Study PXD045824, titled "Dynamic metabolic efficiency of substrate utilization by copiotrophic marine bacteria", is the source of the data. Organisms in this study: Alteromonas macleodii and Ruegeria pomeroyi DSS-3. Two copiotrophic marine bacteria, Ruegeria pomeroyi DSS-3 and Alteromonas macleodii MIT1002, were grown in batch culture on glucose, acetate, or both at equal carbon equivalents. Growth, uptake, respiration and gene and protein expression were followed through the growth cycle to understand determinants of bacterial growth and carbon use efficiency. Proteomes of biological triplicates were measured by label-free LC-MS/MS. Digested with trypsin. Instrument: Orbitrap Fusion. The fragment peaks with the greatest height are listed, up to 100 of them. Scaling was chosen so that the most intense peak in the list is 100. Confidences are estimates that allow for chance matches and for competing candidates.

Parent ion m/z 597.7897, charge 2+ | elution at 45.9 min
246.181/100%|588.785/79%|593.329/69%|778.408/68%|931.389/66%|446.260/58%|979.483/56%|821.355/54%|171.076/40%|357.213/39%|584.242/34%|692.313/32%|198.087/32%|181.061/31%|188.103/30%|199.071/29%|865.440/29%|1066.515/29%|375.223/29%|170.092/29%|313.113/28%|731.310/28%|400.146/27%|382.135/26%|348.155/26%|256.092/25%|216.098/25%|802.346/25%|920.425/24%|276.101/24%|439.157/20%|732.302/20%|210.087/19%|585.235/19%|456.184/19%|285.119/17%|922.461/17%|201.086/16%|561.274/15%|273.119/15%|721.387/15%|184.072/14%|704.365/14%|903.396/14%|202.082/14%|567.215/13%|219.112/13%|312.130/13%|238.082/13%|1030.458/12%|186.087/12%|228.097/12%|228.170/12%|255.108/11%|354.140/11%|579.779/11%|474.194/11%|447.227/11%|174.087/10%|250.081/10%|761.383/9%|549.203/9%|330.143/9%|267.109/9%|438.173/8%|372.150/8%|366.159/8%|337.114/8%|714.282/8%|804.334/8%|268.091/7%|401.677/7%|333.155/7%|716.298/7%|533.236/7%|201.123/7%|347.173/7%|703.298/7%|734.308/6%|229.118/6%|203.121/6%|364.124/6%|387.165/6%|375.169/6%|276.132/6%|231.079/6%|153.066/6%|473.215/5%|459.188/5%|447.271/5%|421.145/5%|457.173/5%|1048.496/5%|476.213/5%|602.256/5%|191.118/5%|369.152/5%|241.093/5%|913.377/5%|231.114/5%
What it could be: {"QSGGSGQFAEVK": 0.99}
Calculated monoisotopic mass: 1193.5677 Da | Error: -2.4 ppm | Bond coverage: 10 of 11 | Taxon: Ruegeria pomeroyi | Precursor neutral mass: 1193.565 Da
Peak labels:
- 246.181: y2
- 375.223: y3
- 446.260: y4
- 593.329: y5
- 721.387: y6
- 778.408: y7
- 865.440: y8
- 922.461: y9
- 979.483: y10
- 1066.515: y11
- 216.098: b2
- 273.119: b3
- 330.143: b4
- 474.194: b6
- 602.256: b7
- 228.170: y2-H2O
- 357.213: y3-H2O
- 704.365: y6-NH3
- 761.383: y7-NH3
- 1048.496: y11-H2O
- 198.087: b2-H2O
- 199.071: b2-NH3
- 255.108: b3-H2O
- 256.092: b3-NH3
- 312.130: b4-H2O
- 313.113: b4-NH3
- 400.146: b5-NH3
- 456.184: b6-H2O
- 584.242: b7-H2O
- 731.310: b8-H2O
- 802.346: b9-H2O
- 931.389: b10-H2O
- 1030.458: b11-H2O
- 188.103: a2
- 588.785: precursor-H2O^2+
- 184.072: internal SGG-H2O
- 186.087: internal GQ
- 191.118: internal FA-CO
- 201.086: internal AE
- 201.123: internal EV-CO
- 202.082: internal SGG
- 219.112: internal FA
- 229.118: internal EV
- 276.132: internal QF
- 333.155: internal GQF
- 347.173: internal QFA
- 348.155: internal FAE
- 447.227: internal FAEV
- 476.213: internal QFAE